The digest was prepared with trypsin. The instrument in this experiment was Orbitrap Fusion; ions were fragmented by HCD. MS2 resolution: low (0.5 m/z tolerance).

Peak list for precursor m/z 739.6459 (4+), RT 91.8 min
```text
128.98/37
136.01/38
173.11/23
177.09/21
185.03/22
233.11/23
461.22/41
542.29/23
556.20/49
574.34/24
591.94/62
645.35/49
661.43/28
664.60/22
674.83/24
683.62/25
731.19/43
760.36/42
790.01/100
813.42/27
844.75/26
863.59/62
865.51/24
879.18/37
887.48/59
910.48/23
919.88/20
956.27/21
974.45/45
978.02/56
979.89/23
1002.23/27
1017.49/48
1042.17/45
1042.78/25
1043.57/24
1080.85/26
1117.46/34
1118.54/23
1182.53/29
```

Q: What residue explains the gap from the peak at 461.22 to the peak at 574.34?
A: The difference is 113.12, which corresponds to leucine or isoleucine (L/I), residue mass 113.08.

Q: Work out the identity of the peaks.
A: y4 at 461.22 | y5 +I at 574.34 | y7 +DA at 760.36 | y10 +DEI at 1117.46 | y16^2 at 887.48 | y18^3 +HA at 661.43 | b8 at 974.45 | b9^2 +H at 556.20 | b10 +A at 1182.53 | b14^2 at 790.01 | b15^2 +F at 863.59 | b16^2 +I at 919.88 | b18^2 +DE at 1042.17 | b10^2 or y16^3 at 591.94 | y6 or b5 at 645.35 | y10 iso1 at 1118.54

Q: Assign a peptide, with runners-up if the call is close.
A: ELFRVAEEHAPSIVFIDEIDAIGTKR
Probability: 99%

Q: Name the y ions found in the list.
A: y4, y5, y7, y10, y16 and y18.

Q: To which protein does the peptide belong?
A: 26S proteasome regulatory subunit 4 (psmc1.L, Q7SYS3), residues 269 to 294 (not unique: other genes encoding it, 2).